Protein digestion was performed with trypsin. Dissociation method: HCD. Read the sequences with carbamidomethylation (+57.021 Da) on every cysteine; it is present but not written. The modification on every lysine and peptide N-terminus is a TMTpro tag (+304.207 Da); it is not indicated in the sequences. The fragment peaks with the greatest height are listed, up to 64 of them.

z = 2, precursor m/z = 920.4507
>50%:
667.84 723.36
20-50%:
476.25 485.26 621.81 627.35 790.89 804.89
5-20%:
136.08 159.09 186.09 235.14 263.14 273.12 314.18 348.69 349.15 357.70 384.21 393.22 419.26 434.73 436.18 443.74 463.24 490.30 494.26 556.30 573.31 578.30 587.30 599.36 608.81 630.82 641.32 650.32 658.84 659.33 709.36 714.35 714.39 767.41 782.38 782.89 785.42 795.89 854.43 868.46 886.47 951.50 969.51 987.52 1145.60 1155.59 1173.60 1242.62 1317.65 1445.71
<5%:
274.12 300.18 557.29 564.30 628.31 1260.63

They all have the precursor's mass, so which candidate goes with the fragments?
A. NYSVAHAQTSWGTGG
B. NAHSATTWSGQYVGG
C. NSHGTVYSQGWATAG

B; NAHSATTWSGQYVGG. Matching the b and y ions to the spectrum gives 2 for A, 18 for B and 1 for C.

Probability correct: 99%
Assignments: 136.08 Y immonium; 159.09 W immonium; 186.09 internal-GQ; 235.14 internal-YV-CO; 263.14 internal-YV; 273.12 internal-SGQ; 274.12 internal-WS; 349.15 internal-GQY; 419.26 b1+; 436.18 internal-SGQY; 485.26 b7-H2O++; 490.30 b2+; 494.26 b7++; 578.30 b8-H2O++; 587.30 b8++; 599.36 a3+; 621.81 b9-H2O++; 627.35 b3+; 630.82 b9++; 650.32 b10-H2O++; 659.33 b10++; 714.35 b11-H2O++; 714.39 b4+; 723.36 b11++; 767.41 b5-H2O+; 785.42 b5+; 795.89 b12-H2O++; 804.89 b12++; 854.43 b13++; 868.46 b6-H2O+; 886.47 b6+; 969.51 b7-H2O+; 987.52 b7+; 1145.60 a8+; 1155.59 b8-H2O+; 1173.60 b8+; 1242.62 b9-H2O+; 1260.63 b9+; 1317.65 b10+; 1445.71 b11+